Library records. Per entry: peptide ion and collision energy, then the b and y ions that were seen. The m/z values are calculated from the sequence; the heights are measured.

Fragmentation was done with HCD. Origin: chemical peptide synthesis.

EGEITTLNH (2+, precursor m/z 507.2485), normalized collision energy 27
156.077 16 y1
187.071 7 b2
270.120 20 y2
293.153 3 y5²⁺
316.114 23 b3
349.695 3 y6²⁺
383.204 29 y3
429.198 2 b4
484.251 43 y4
585.299 100 y5
698.383 25 y6
827.426 5 y7
884.447 4 y8

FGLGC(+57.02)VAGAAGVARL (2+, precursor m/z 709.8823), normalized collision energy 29
205.097 14 b2
288.203 4 y2
318.181 8 b3
359.240 10 y3
375.203 8 b4
458.309 3 y4
515.330 20 y5
522.785 2 y11²⁺
535.233 8 b5
551.295 1 y12²⁺
586.367 23 y6
607.837 3 y13²⁺
634.302 7 b6
636.348 3 y14²⁺
644.335 4 b14²⁺
657.404 12 y7
705.339 4 b7
714.426 74 y8
785.463 100 y9
833.397 2 b9
884.531 37 y10
1044.562 17 y11
1101.583 35 y12
1214.667 2 y13
1271.689 2 y14

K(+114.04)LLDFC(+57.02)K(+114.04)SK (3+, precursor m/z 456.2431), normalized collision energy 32
147.113 19 y1
234.145 58 y2
292.674 3 b4²⁺
318.660 4 y4²⁺
356.229 53 b2
392.195 9 y5²⁺
469.313 33 b3
476.283 100 y3
506.250 2 y7²⁺
584.340 60 b4
636.313 88 y4
731.409 23 b5
783.382 38 y5
891.439 5 b6
898.409 49 y6
1011.493 12 y7
1124.577 3 y8

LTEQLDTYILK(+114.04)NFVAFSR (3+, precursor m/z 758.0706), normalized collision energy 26
175.119 15 y1
215.139 16 b2
262.151 37 y2
344.182 6 b3
409.219 33 y3
472.240 7 b4
480.257 77 y4
541.791 36 y8²⁺
579.325 56 y5
585.324 9 b5
598.333 56 y9²⁺
654.875 46 y10²⁺
726.393 43 y6
736.406 7 y11²⁺
786.930 7 y12²⁺
840.436 100 y7
844.444 20 y13²⁺
847.443 7 b13²⁺
900.986 18 y14²⁺
965.015 11 y15²⁺
1029.536 31 y16²⁺
1077.546 8 b9
1080.060 11 y17²⁺
1082.574 59 y8
1195.658 37 y9

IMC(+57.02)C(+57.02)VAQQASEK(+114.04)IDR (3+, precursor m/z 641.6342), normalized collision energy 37
175.119 60 y1
245.132 19 b2
290.146 23 y2
323.188 1 y4²⁺
403.230 29 y3
405.162 14 b3
431.225 2 y6²⁺
565.193 8 b4
630.321 2 y10²⁺
645.368 44 y4
664.262 10 b5
735.299 6 b6
774.410 25 y5
861.442 100 y6
932.480 91 y7
1060.538 46 y8
1188.597 26 y9
1259.634 47 y10
1358.702 11 y11
1518.733 3 y12

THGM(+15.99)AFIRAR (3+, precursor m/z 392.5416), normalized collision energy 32
175.119 38 y1
222.089 38 b4²⁺
239.114 88 b2
246.156 12 y2
296.135 6 b3
331.708 12 y5²⁺
367.227 44 y6²⁺
469.255 100 y8²⁺
537.785 6 y9²⁺
733.447 6 y6

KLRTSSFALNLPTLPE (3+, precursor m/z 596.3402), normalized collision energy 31
148.060 5 y1
245.113 100 y2
358.197 3 y3
446.256 1 b8²⁺
502.798 3 b9²⁺
556.298 1 y5
559.819 16 b10²⁺
616.362 23 b11²⁺
664.888 2 b12²⁺
673.399 1 b6
715.412 14 b13²⁺
771.954 8 b14²⁺
820.468 1 b7
891.505 2 b8
1004.589 2 b9
1118.632 3 b10
1231.716 7 b11

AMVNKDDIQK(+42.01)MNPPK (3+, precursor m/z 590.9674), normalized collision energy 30
147.113 34 y1
171.113 3 y3²⁺
203.085 37 b2
228.134 4 y4²⁺
244.166 23 y2
302.153 4 b3
341.218 100 y3
416.196 5 b4
455.261 18 y4
586.302 33 y5
593.300 4 b10²⁺
678.353 25 y11²⁺
735.375 33 y12²⁺
756.407 44 y6
774.345 27 b7
784.909 79 y13²⁺
850.429 14 y14²⁺
884.466 31 y7
887.429 15 b8
1015.488 16 b9
1112.577 4 y9
1227.604 15 y10

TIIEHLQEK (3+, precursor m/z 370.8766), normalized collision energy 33
147.113 37 y1
215.139 77 b2
276.155 33 y2
327.682 94 y5²⁺
392.203 20 y6²⁺
404.214 48 y3
448.745 25 y7²⁺
457.266 2 b4
505.287 3 y8²⁺
517.298 100 y4
654.357 89 y5
783.400 60 y6
896.484 10 y7